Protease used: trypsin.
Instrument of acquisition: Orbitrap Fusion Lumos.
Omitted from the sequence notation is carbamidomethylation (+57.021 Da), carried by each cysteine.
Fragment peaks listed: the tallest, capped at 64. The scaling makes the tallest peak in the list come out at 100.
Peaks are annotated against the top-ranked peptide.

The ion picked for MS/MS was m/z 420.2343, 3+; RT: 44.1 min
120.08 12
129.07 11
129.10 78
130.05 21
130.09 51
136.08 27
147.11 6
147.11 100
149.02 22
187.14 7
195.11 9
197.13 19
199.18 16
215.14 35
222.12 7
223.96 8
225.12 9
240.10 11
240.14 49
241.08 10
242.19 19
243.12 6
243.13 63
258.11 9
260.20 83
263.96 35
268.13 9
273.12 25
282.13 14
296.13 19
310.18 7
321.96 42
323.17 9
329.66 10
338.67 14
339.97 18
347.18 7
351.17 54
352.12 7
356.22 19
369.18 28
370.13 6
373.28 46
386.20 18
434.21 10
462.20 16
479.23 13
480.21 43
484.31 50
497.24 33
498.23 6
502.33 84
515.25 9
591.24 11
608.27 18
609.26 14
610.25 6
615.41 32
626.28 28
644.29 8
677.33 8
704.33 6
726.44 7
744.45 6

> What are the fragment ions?
  129.10 y1-H2O
  130.09 y1-NH3
  147.11 y1
  187.14 y3^2
  215.14 internal-EL-CO
  225.12 internal-EL-H2O
  240.10 internal-EQ-H2O
  240.14 b2-H2O
  242.19 y2-H2O
  243.13 internal-EL
  258.11 internal-EQ
  260.20 y2
  356.22 internal-LEI
  369.18 b3-H2O
  373.28 y3
  386.20 internal-KEQ
  484.31 y4-H2O
  497.24 b4-H2O
  498.23 b4-NH3
  502.33 y4
  515.25 b4
  615.41 y5
  626.28 b5-H2O
  644.29 b5
  726.44 y6-H2O
  744.45 y6

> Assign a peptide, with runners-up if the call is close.
EKEQELEILK
Confidence: 0.99

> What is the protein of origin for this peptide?
DNA topoisomerase 2 (PBANKA_1011400, A0A509AJ99), residues 1175 to 1184.

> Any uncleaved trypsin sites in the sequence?
The count is 1, after K2.

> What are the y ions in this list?
y1, y2, y3, y4, y5 and y6.

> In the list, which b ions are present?
b4 and b5.